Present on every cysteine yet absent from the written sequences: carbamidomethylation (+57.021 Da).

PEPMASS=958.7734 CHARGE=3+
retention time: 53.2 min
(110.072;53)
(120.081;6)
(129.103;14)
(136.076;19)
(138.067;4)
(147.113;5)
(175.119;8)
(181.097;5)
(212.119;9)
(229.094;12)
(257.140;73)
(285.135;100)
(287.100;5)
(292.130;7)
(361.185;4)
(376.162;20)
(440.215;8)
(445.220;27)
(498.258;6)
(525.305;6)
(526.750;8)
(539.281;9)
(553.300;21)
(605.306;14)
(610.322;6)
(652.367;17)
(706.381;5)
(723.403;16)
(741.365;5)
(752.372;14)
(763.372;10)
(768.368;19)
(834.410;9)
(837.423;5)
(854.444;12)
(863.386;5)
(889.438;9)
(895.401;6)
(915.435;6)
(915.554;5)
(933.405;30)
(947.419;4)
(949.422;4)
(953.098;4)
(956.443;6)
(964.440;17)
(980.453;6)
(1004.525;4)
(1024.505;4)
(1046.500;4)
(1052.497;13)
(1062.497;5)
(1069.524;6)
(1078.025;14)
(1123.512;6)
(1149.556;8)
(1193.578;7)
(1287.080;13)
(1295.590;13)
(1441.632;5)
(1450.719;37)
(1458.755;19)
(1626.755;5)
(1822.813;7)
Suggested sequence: HFPEAGIHYPDSTTGDGKPLATDYNGN 90%
PTMs: none | Molecular formula: C126H180N34O44 | Mass error: +3.2 ppm | Matched intensity: 51% | Observed mass: 2873.298 Da
What each peak is: 110.072: immonium H | 120.081: immonium F | 136.076: immonium Y | 257.140: a2 | 285.135: b2 | 287.100: y3-NH3 | 445.220: b8++ | 498.258: int(PLATD) | 526.750: b9++ | 605.306: int(PEAGIH) | 752.372: b7 | 863.386: b16++ | 889.438: b8 | 947.419: y9-NH3 | 953.098: prec-NH3+++ | 964.440: y9 | 1024.505: a9 | 1052.497: b9 | 1149.556: b10 | 1287.080: y25-NH3++ | 1295.590: y25++ | 1822.813: y18

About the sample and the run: Sample from Homo sapiens. Sample conditions: material: bladder tissue; method: LC-MS/MS, Q Exactive HF. The technique used to fragment the peptides was HCD.